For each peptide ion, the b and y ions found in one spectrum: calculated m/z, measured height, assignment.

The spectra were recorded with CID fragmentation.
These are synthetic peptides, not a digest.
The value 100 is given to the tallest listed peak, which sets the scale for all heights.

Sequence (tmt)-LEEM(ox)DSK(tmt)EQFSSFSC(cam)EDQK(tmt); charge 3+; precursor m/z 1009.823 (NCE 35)
343.254 3 b1+
376.276 8 y1+
472.297 8 b2+
504.334 41 y2+
601.339 8 b3+
615.287 1 y8++
619.361 7 y3+
654.349 2 b7++
718.871 8 b8++
748.375 6 b4+
782.900 6 b9++
856.434 10 b10++
863.402 23 b5+
899.950 4 b11++
908.435 9 y5+
943.466 6 b12++
950.434 2 b6+
995.467 12 y6+
1017.001 2 b13++
1039.517 6 y13++
1060.517 4 b14++
1083.033 100 y14++
1140.532 7 b15++
1142.535 10 y7+
1205.053 7 b16++
1214.064 6 y16++
1229.567 12 y8+
1262.567 53 b17++
1278.585 4 y17++
1316.599 13 y9+
1326.596 6 b18++
1343.107 2 y18++
1436.734 18 b8+
1463.667 7 y10+
1591.726 4 y11+
1720.769 2 y12+

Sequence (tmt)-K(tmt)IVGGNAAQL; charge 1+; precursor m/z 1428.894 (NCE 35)
587.428 43 b1+
700.512 33 b2+
799.581 49 b3+
842.473 1 y9+
856.602 16 b4+
913.624 11 b5+
1027.666 47 b6+
1098.703 49 b7+
1169.741 67 b8+
1297.799 100 b9+

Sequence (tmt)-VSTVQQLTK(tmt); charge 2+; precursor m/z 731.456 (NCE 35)
329.239 37 b1+
376.276 43 y1+
416.271 23 b2+
473.300 7 y6++
477.323 70 y2+
517.318 42 b3+
590.407 45 y3+
616.387 51 b4+
718.466 33 y4+
744.445 35 b5+
846.525 63 y5+
872.504 49 b6+
945.593 33 y6+
985.588 46 b7+
1046.641 29 y7+
1086.636 30 b8+
1133.673 100 y8+

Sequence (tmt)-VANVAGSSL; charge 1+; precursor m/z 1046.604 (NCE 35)
329.239 14 b1+
400.276 22 b2+
434.225 2 y5+
514.319 81 b3+
613.387 100 b4+
684.424 99 b5+
718.373 3 y8+
741.446 56 b6+
828.478 89 b7+
915.510 61 b8+

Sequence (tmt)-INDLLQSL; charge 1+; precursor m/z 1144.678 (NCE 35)
343.254 4 b1+
457.297 8 b2+
572.324 80 b3+
573.361 4 y5+
685.408 45 b4+
798.492 75 b5+
926.551 100 b6+
1013.583 53 b7+

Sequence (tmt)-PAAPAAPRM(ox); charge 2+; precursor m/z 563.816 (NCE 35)
166.053 2 y1+
327.223 4 b1+
329.671 3 y6++
398.260 38 b2+
419.207 8 y3+
469.297 96 b3+
481.293 83 b8++
490.244 100 y4+
637.387 17 b5+
658.334 82 y6+
708.424 82 b6+
729.371 22 y7+
800.408 10 y8+
805.477 2 b7+
961.578 3 b8+

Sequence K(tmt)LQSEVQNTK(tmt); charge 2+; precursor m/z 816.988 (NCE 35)
376.276 48 y1+
457.779 16 b6++
471.349 100 b2+
474.272 8 y6++
477.323 32 y2+
521.808 4 b7++
578.830 4 b8++
581.817 16 y8++
591.366 52 y3+
599.408 52 b3+
629.354 8 b9++
686.440 48 b4+
719.425 64 y4+
914.551 64 b6+
947.536 36 y6+
1034.568 80 y7+
1042.609 60 b7+
1156.652 44 b8+
1162.627 60 y8+
1257.700 40 b9+
1275.711 24 y9+

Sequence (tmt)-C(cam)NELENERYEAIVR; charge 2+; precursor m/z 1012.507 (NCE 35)
387.271 3 y3+
390.201 8 b1+
458.309 40 y4+
504.244 15 b2+
575.304 4 y9++
587.351 5 y5+
633.286 40 b3+
637.803 7 b8++
639.826 3 y10++
696.367 18 y11++
719.335 4 b9++
746.370 18 b4+
750.414 33 y6+
760.889 7 y12++
783.856 31 b10++
817.910 10 y13++
819.375 43 b11++
875.413 100 b5+
875.917 36 b12++
906.516 32 y7+
925.451 88 b13++
989.456 30 b6+
1035.558 3 y8+
1118.499 45 b7+
1149.601 37 y9+
1274.600 9 b8+
1278.644 2 y10+
1391.728 17 y11+
1437.663 2 b9+
1520.770 4 y12+
1566.706 45 b10+
1634.813 2 y13+
1637.743 3 b11+
1750.827 5 b12+
1849.895 36 b13+

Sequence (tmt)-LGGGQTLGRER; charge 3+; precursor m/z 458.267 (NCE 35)
175.119 38 y1+
230.635 19 y3++
259.146 3 y4++
304.162 7 y2+
315.688 15 y5++
343.254 13 b1+
366.212 9 y6++
400.276 21 b2+
430.241 13 y7++
460.263 1 y3+
487.262 9 y9++
514.319 33 b4+
515.773 35 y10++
517.284 16 y4+
535.319 30 b9++
599.841 100 b10++
630.368 8 y5+
642.377 29 b5+
731.416 5 y6+
743.425 19 b6+
856.509 3 b7+

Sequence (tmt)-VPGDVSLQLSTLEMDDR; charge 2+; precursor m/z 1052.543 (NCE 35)
329.239 35 b1+
405.173 6 y3+
483.313 3 b3+
536.213 9 y4+
598.340 51 b4+
665.256 11 y5+
697.408 11 b5+
704.343 1 y12++
778.340 7 y6+
784.440 11 b6+
811.391 3 y14++
839.901 9 y15++
879.388 15 y7+
888.428 56 y16++
897.524 9 b7+
966.420 26 y8+
1025.583 11 b8+
1079.504 18 y9+
1138.667 12 b9+
1207.562 10 y10+
1225.699 3 b10+
1320.646 10 y11+
1326.747 3 b11+
1407.678 16 y12+
1439.831 2 b12+
1506.747 42 y13+
1568.873 9 b13+
1678.795 2 y15+
1699.914 2 b14+
1775.848 100 y16+
1814.941 17 b15+
1929.968 12 b16+

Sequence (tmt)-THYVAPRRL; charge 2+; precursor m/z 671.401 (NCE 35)
288.203 1 y2+
331.218 2 b1+
468.277 2 b2+
506.296 2 y8++
527.803 3 b7++
541.357 1 y4+
605.854 100 b8++
631.340 3 b3+
711.462 1 y6+
730.409 2 b4+
801.446 4 b5+
1011.585 2 y8+
1054.599 4 b7+